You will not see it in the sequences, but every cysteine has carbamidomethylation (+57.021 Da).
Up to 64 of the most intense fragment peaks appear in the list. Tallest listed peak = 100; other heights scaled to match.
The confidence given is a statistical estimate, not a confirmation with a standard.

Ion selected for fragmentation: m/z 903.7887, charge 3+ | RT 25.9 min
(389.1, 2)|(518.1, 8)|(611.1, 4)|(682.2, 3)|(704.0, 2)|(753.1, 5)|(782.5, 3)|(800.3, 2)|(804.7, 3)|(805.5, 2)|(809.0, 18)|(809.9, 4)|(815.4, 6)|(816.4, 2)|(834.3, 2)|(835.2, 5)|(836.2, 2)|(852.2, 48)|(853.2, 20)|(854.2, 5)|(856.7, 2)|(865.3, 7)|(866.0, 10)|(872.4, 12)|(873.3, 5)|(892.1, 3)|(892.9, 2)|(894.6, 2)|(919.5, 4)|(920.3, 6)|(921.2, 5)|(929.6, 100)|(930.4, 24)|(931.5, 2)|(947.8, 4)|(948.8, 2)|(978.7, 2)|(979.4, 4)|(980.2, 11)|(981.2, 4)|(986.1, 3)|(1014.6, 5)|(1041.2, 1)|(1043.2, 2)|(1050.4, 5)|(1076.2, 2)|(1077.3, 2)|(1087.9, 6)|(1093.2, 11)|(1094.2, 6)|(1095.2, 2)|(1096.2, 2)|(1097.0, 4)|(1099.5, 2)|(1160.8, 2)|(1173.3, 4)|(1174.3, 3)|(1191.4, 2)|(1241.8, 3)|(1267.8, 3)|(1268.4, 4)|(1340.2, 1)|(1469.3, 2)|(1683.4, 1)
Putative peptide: NNPADVAAVGALPLSQDGFGPTVEDVR (prob. 0.99)
Elemental formula: C117H185N33O41; Theoretical neutral mass: 2708.3406 Da; Mass error: +1.4 ppm; Matched intensity: 71%; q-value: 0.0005; Residues the ladder does not order: N1-D5, G10-A11, P13-L14, S15-Q16, D17-F19, P21-V23, D25-R27
Ions assigned: 518.1 y4, 815.4 y7, 872.4 y8, 1191.4 y11, 704.0 y13^2+, 809.0 y15^2+, 865.3 y16^2+, 929.6 y18^2+, 978.7 y19^2+, 1014.6 y20^2+, 1099.5 y22^2+, 611.1 b6, 682.2 b7, 753.1 b8, 852.2 b9, 980.2 b11, 1093.2 b12, 919.5 b19^2+, 947.8 b20^2+, 1160.8 b24^2+, 920.3 y18-18^2+, 834.3 b9-18, 835.2 b9-17, 816.4 y7 isotope, 836.2 b9-17 isotope, 853.2 b9 isotope, 873.3 y8 isotope, 981.2 b11 isotope, 1094.2 b12 isotope

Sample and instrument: Protein cleavage by trypsin. Instrument for these spectra: LTQ Orbitrap. Fragment masses are of low resolution, good to about 0.5 m/z.